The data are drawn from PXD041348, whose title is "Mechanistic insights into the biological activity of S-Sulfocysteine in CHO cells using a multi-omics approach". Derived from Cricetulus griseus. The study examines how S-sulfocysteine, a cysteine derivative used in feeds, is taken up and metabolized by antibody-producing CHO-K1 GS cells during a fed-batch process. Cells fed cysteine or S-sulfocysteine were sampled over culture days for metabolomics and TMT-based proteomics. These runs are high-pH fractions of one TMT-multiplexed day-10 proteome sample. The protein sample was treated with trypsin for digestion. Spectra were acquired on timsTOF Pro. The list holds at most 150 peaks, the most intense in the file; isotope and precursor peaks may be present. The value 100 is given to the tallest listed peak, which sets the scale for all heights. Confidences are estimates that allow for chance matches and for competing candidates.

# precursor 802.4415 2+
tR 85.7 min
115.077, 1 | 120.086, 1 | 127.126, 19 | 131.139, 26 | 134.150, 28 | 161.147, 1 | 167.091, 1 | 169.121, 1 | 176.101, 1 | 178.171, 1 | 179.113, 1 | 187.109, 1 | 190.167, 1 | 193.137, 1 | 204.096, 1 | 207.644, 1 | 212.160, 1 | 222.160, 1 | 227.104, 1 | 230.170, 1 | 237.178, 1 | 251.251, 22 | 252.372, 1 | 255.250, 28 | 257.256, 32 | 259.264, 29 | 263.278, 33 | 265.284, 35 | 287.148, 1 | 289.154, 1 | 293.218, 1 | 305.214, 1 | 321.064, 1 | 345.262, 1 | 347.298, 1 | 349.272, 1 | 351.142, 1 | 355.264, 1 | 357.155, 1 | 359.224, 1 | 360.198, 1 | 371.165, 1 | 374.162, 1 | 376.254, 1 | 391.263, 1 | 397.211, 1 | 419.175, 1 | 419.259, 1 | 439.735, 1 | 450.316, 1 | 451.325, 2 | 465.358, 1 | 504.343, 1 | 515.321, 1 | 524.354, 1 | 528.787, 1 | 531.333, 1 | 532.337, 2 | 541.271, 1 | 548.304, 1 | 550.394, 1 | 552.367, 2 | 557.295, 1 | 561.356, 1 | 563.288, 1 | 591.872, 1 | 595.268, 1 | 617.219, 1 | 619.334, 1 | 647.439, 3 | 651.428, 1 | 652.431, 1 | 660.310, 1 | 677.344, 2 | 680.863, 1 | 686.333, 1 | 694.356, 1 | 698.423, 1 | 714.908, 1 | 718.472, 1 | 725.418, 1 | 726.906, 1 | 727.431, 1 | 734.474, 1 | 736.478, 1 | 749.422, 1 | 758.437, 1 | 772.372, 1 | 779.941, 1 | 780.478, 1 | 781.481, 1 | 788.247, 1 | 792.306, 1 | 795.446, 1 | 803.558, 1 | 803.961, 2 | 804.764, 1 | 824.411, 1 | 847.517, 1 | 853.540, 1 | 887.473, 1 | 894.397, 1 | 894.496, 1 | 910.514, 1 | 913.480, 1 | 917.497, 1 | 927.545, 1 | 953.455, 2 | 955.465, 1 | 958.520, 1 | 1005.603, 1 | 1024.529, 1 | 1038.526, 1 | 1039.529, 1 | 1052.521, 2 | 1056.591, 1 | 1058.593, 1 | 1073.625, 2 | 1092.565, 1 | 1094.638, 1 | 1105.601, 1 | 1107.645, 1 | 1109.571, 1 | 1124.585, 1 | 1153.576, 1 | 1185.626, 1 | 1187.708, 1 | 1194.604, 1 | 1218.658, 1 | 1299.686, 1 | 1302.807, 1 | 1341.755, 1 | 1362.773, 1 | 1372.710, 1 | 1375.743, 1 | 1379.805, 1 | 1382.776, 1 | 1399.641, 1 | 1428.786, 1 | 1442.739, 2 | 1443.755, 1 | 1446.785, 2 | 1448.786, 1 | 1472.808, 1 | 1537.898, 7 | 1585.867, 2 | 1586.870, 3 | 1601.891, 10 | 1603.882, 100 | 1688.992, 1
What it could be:
1) (tmtpro)-NEEFEVTK(tmtpro) (fairly high, 90%)
Modified residues: a TMTpro tag on the N-terminus and a TMTpro tag on K8
Monoisotopic mass: 1602.8750 Da
Mass error: -4.1 ppm
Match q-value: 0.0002
Order not fixed by the main ion series: none
Labelled peaks: reporter = 127.126, reporter = 131.139, reporter = 134.150, intact tag = 305.214, a1 = 391.263, b1 = 419.259, y1 = 451.325, b2 = 548.304, y2 = 552.367, y3 = 651.428, y3 M+1 = 652.431, b3-NH3 = 660.310, b3 = 677.344, y4 = 780.478, y4 M+1 = 781.481, b4 = 824.411, y5-NH3 = 910.514, y5 = 927.545, b5 = 953.455, a6 = 1024.529, b6 = 1052.521, y6 = 1056.591, b7 = 1153.576, y7 = 1185.626, precursor = 1603.882
Further peaks fit a co-eluting peptide: (tmtpro)-NIPEEAPVK(tmtpro), charge 2, m/z 802.98; its peaks: y3 = 647.439, b4 = 758.437, y5 = 847.517, b6 = 958.520, y7 = 1073.625